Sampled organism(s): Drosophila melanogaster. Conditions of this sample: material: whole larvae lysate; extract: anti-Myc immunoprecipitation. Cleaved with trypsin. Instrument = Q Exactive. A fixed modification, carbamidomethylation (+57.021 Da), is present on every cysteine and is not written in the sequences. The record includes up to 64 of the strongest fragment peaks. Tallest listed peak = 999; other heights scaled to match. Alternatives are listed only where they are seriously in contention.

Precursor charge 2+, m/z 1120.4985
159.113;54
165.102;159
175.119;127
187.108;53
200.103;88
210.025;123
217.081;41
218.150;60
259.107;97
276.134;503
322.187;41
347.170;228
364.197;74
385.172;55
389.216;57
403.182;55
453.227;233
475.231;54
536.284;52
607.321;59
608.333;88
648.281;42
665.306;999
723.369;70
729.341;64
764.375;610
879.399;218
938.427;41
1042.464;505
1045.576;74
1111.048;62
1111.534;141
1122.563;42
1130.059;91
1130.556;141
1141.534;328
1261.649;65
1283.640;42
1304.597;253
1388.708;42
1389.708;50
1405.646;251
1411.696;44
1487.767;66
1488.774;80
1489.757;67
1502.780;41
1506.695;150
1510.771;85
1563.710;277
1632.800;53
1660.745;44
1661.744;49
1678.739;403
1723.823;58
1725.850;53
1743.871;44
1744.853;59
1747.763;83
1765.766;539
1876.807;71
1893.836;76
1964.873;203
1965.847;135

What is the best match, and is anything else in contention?
FQAQSN[Deamidated]GTTYVYDVPDMFR
Assignment confidence: 0.99

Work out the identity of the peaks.
y5 = 665.31, y6 = 764.38, y15 = 1765.77, y8 = 1042.46, b2 = 276.13, y14 = 1678.74, y9 = 1141.53, y13 = 1563.71, y10 = 1304.60, y11 = 1405.65, y3 = 453.23, b3 = 347.17, y7 = 879.40, y17 = 1964.87, y12 = 1506.70, y1 = 175.12, b2-NH3 = 259.11, int(QA) = 200.10, y15-H2O = 1747.76, y16 = 1893.84, y16-NH3 = 1876.81, b4 = 475.23, y5-NH3 = 648.28, y2 = 322.19

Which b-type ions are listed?
b2, b3 and b4.

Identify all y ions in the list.
y1, y2, y3, y5, y6, y7, y8, y9, y10, y11, y12, y13, y14, y15, y16 and y17.